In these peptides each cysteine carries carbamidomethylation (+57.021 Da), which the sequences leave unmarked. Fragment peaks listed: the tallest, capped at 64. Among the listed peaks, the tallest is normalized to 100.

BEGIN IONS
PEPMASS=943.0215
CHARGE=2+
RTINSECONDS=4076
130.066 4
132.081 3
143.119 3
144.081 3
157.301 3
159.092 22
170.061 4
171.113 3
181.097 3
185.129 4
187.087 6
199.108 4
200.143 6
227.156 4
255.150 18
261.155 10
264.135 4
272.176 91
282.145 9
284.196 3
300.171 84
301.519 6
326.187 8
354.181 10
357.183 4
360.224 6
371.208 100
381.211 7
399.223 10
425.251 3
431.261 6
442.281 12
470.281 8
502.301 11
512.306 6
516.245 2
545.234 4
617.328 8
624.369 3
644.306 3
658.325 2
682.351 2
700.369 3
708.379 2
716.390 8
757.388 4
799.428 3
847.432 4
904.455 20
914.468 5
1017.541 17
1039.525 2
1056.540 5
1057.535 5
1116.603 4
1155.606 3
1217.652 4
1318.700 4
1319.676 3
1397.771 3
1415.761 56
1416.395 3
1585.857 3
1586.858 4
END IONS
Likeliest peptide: WIAVPTTVLGMVDAAVGGK (0.99)
PTMs: none
Monoisotopic mass: 1884.0179 Da
Precursor error: +5.6 ppm
Share of listed intensity explained: 77%
Cleavages seen: 15 of 18
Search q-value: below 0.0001
Neutral mass: 1884.028 Da
Ions assigned: int AV-CO 143.119, immonium W 159.092, int AV 171.113, int PT-H2O 181.097, int IA 185.129, int PT 199.108, y3 261.155, a2 272.176, int IAV 284.196, b2 300.171, y4 360.224, b3 371.208, int VPTT 399.223, y5 431.261, a4 442.281, b4 470.281, y6 502.301, int PTTVL 512.306, y7 617.328, y15 2+ 708.379, y8 716.390, y9 847.432, y10 904.455, y11 1017.541, y12 1116.603, y13 1217.652, y14 1318.700, y15 1415.761, y17 1585.857, y17 13C 1586.858

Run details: organism=Streptomyces peucetius subsp. caesius. The enzyme used for digestion was trypsin. Which instrument and fragmentation? Q Exactive HF and HCD.